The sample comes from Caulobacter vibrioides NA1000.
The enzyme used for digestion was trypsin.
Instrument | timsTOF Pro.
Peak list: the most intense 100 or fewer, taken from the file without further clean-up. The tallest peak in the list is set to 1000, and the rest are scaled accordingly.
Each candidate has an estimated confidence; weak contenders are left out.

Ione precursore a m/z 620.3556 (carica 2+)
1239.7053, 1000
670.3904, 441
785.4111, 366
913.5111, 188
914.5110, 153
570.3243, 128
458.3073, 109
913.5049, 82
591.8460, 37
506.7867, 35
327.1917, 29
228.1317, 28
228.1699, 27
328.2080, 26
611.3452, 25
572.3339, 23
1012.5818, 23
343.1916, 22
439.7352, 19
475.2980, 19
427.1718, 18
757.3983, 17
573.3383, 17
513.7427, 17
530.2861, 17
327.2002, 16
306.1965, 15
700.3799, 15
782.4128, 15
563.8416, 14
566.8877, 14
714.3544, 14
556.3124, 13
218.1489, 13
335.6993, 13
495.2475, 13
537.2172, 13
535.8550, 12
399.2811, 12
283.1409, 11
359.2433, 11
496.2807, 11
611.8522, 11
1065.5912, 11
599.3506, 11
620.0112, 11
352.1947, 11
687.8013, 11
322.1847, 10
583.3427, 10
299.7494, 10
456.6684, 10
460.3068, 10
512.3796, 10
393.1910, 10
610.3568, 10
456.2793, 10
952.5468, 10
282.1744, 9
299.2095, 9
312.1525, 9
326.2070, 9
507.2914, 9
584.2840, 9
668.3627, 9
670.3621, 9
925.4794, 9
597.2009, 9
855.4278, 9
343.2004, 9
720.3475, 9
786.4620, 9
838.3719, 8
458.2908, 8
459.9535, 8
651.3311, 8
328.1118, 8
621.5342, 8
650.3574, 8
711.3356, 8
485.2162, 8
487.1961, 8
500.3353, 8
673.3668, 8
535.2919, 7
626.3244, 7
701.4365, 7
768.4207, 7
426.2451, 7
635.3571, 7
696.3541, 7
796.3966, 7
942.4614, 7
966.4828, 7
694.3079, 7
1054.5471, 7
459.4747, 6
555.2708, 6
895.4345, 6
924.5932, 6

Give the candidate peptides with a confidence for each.
#1 GGLVKDPDVIAR	99%

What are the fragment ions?
228.1317 (b3+), 228.1699 (int(VK)), 299.2095 (a4+), 327.2002 (b4+), 328.1118 (int(DPD)), 335.6993 (y6++), 343.2004 (int(VKD)), 359.2433 (y3+), 456.2793 (int(LVKD)), 458.3073 (y4+), 506.7867 (y9++), 507.2914 (y9++ M+1), 556.3124 (y5-NH3+), 570.3243 (b6+), 583.3427 (y11-NH3++), 591.8460 (y11++), 611.3452 (prec-H2O++), 611.8522 (prec-H2O++ M+1), 650.3574 (b7-NH3+), 670.3904 (y6+), 782.4128 (b8+), 785.4111 (y7+), 913.5111 (y8+), 914.5110 (y8+ M+1), 1012.5818 (y9+), 1065.5912 (b11+), 1239.7053 (prec+)